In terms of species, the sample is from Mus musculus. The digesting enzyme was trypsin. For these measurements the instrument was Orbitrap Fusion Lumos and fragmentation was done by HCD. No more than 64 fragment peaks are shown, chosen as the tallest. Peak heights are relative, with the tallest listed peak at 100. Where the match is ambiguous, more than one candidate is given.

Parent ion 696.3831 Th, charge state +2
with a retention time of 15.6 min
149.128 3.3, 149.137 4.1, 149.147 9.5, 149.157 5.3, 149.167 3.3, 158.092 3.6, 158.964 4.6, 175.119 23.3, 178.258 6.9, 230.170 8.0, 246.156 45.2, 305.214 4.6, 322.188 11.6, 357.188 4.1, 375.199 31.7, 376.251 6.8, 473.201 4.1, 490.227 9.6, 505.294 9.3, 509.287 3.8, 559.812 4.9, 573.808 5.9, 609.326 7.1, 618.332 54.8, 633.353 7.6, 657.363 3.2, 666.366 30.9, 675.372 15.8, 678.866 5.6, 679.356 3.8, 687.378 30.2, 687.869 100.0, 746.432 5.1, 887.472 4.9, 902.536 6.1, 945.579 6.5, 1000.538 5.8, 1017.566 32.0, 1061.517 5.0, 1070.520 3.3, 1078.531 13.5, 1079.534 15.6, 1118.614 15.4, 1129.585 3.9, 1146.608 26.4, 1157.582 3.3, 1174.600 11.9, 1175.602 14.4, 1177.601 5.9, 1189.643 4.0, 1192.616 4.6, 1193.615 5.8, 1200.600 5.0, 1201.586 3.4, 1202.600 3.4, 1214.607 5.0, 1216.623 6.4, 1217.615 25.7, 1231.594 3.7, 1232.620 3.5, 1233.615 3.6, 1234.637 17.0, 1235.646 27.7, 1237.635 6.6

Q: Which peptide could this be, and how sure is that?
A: [TMTpro]-AEQLRDEAR
ID confidence: almost certain
Runners-up: nothing close

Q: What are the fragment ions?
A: 158.092 -> y1-NH3, 175.119 -> y1, 246.156 -> y2, 305.214 -> cleaved tag, 357.188 -> y3-H2O, 375.199 -> y3, 376.251 -> b1, 473.201 -> y4-NH3, 490.227 -> y4, 505.294 -> b2, 509.287 -> b6++, 573.808 -> b7++, 609.326 -> b8++, 633.353 -> b3, 687.378 -> precursor-H2O++, 687.869 -> precursor-NH3++, 746.432 -> b4, 887.472 -> y7, 902.536 -> b5, 1000.538 -> b6-NH3, 1017.566 -> b6, 1118.614 -> a7, 1129.585 -> b7-NH3, 1146.608 -> b7

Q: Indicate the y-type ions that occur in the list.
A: y1, y2, y3, y4 and y7.

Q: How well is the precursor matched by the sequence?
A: By calculation the m/z is 696.3817, which means an error of +2.0 ppm.

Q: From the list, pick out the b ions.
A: b1, b2, b3, b4, b5, b6, b7 and b8.

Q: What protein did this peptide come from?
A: Laminin subunit beta-2 (Lamb2, Q61292), residues 1732 to 1740.